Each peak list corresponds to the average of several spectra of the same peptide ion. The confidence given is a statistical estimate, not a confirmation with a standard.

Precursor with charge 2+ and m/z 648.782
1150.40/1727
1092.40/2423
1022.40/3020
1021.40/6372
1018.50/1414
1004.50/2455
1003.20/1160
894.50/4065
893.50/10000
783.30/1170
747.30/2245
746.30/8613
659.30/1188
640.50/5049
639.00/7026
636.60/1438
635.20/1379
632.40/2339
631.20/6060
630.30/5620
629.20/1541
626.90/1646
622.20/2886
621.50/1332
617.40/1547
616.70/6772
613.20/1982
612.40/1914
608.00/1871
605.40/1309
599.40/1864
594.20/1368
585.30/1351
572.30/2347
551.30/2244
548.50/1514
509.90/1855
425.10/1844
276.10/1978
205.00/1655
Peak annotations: 425.10 is y3+ +YDK | 572.30 is y4+ +F | 659.30 is y5+ +S | 746.30 is y6+ +S | 893.50 is y7+ +F | 1021.40 is y8+ +Q | 1092.40 is y9+ +A | 205.00 is b2+ +M(ox)G | 276.10 is b3+ +A | 551.30 is b5+ +QF | 1150.40 is b10+ | 1004.50 is y8-NH3+ | 1018.50 is b9-NH3+ | 747.30 is y6+ isotope | 894.50 is y7+ isotope | 1022.40 is y8+ isotope
Suggested sequence: M(ox)GAQFSSFYDK
P(correct): 99%
PTMs: oxidation on M1
Intensity explained: 46%

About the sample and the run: The origin of the sample is Schizosaccharomyces pombe. Fragmentation used: CID. The fragment scans are low resolution (about ±0.5 m/z).